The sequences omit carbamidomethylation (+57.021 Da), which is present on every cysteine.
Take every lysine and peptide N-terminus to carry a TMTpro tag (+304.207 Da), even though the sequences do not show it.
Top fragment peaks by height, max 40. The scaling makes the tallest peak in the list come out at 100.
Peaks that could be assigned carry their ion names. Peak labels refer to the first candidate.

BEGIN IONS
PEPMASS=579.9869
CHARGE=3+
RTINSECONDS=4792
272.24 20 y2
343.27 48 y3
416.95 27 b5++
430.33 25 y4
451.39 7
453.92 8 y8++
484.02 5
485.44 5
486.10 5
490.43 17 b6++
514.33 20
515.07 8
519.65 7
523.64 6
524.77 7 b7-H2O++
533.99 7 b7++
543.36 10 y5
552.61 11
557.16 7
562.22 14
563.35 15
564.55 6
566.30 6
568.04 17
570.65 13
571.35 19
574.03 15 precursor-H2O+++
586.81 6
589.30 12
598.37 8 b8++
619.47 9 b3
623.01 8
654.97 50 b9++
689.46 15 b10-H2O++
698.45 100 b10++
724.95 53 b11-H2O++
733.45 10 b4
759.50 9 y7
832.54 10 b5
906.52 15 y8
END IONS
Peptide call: TNVNVFSELSAPR (99%)
Mass error: +0.4 ppm
From protein: Retinoic acid-induced protein 3 (GPRC5A, Q8NFJ5)
Residues: 160-172
Species: Homo sapiens
Neutral mass: 1736.939 Da

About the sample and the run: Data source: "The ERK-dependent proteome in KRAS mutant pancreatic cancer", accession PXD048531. The material is from Homo sapiens. Sample conditions: material: cultured cells; health: pancreatic ductal adenocarcinoma (KRAS mutant); extract: total peptides (global proteome); multiplexed conditions: SCH772984 1 uM vs vehicle (DMSO), 1 h and 24 h; fraction: 8. The sample was digested using trypsin. The fragmentation method was CID, and the measurements were made on Orbitrap Fusion Lumos. Fragment tolerance: 0.5 m/z.